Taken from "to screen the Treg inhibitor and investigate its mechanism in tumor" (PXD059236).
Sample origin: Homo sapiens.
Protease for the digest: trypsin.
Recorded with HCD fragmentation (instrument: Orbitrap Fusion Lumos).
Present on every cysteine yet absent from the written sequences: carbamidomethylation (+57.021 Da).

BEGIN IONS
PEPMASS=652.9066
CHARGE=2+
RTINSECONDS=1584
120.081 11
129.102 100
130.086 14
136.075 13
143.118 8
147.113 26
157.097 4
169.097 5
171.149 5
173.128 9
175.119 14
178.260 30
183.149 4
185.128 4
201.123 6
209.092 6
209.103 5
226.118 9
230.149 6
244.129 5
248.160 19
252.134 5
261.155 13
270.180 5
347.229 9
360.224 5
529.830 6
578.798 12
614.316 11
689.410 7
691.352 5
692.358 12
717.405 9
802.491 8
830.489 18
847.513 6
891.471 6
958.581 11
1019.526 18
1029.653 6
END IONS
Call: TVRFNVLKVTK
Match confidence: almost certain
Chemical formula: C60H105N17O15 | Monoisotopic mass: 1303.7976 Da | Cleavages seen: 6 of 10 | Protein match: Small ribosomal subunit protein uS17 (RPS11, P62280) | Position in protein: 137-147 | Species: Homo sapiens | Observed mass: 1303.799 Da
Peak annotations:
120.08 → imm(F)
129.10 → y1-H2O+
130.09 → y1-NH3+
147.11 → y1+
173.13 → a2+
201.12 → b2+
230.15 → y2-H2O+
248.16 → y2+
347.23 → y3+
689.41 → a6+
717.41 → b6+
802.49 → a7+
830.49 → b7+
958.58 → b8+